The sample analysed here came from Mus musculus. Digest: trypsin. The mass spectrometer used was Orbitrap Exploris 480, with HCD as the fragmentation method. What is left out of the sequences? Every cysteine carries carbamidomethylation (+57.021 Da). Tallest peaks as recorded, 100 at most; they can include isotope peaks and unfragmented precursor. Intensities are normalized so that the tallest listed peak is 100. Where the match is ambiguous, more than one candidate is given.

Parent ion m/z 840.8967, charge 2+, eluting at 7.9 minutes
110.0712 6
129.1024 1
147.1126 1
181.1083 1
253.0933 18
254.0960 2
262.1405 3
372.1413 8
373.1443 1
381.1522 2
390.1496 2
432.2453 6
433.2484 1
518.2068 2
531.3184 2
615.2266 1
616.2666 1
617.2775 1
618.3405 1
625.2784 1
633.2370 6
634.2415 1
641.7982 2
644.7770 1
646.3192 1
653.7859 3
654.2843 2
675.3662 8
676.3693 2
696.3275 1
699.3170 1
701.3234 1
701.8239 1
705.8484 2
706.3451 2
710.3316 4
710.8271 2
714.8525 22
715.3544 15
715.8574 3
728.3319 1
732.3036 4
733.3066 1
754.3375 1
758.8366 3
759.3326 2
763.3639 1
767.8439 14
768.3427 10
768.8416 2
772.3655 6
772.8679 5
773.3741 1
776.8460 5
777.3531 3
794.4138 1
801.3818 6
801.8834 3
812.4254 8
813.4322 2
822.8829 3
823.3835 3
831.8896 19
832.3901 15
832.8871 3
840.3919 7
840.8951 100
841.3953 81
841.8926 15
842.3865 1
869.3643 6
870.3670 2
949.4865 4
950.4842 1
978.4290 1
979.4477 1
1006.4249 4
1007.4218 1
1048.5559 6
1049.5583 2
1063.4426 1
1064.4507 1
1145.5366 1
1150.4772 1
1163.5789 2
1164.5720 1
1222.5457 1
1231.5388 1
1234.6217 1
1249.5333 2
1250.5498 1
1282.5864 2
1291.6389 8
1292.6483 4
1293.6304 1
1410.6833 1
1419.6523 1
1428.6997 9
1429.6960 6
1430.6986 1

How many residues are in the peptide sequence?
16 residues in total.

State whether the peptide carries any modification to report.
No.

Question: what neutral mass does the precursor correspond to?
The calculation (m/z − 1.00728) × 2 returns 1679.779 Da.

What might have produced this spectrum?
1) HDHGADVHHGSVGLDK (confident, 99%)

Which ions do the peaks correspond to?
  110.0712 Imm-H
  129.1024 y1-18
  147.1126 y1
  253.0933 b2
  254.0960 b2 isotope
  262.1405 y2
  372.1413 b3-18
  373.1443 b3-18 isotope
  381.1522 internal-DHGA
  390.1496 b3
  432.2453 y4
  433.2484 y4 isotope
  518.2068 b5
  531.3184 y5
  615.2266 b6-18
  616.2666 b12-18(2+)
  618.3405 y6
  625.2784 b12(2+)
  633.2370 b6
  634.2415 b6 isotope
  644.7770 b13-18(2+)
  646.3192 y13(2+)
  653.7859 b13(2+)
  654.2843 b13(2+) isotope
  675.3662 y7
  676.3693 y7 isotope
  701.3234 b14-18(2+)
  701.8239 b14-18(2+) isotope
  705.8484 y14-18(2+)
  706.3451 y14-18(2+) isotope
  710.3316 b14(2+)
  710.8271 b14(2+) isotope
  714.8525 y14(2+)
  715.3544 y14(2+) isotope
  715.8574 y14(2+) 2nd isotope
  732.3036 b7
  733.3066 b7 isotope
  758.8366 b15-18(2+)
  759.3326 b15-18(2+) isotope
  763.3639 y15-18(2+)
  767.8439 b15(2+)
  768.3427 b15(2+) isotope
  768.8416 b15(2+) 2nd isotope
  772.3655 y15(2+)
  772.8679 y15(2+) isotope
  773.3741 y15(2+) 2nd isotope
  794.4138 y8-18
  812.4254 y8
  813.4322 y8 isotope
  831.8896 precursor-18(2+)
  832.3901 precursor-18(2+) isotope
  832.8871 precursor-18(2+) 2nd isotope
  840.8951 precursor(2+)
  841.3953 precursor(2+) isotope
  841.8926 precursor(2+) 2nd isotope
  842.3865 precursor(2+) 3rd isotope
  869.3643 b8
  870.3670 b8 isotope
  949.4865 y9
  950.4842 y9 isotope
  978.4290 a9
  1006.4249 b9
  1007.4218 b9 isotope
  1048.5559 y10
  1049.5583 y10 isotope
  1063.4426 b10
  1064.4507 b10 isotope
  1150.4772 b11
  1163.5789 y11
  1164.5720 y11 isotope
  1231.5388 b12-18
  1234.6217 y12
  1249.5333 b12
  1291.6389 y13
  1292.6483 y13 isotope
  1410.6833 y14-18
  1419.6523 b14
  1428.6997 y14
  1429.6960 y14 isotope
  1430.6986 y14 2nd isotope

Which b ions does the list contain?
b2, b3, b5, b6, b7, b8, b9, b10, b11, b12, b13, b14 and b15.

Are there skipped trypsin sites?
Missed sites: 0.

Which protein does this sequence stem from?
Multiple coagulation factor deficiency protein 2 homolog (Mcfd2, Q8K5B2), residues 27 to 42.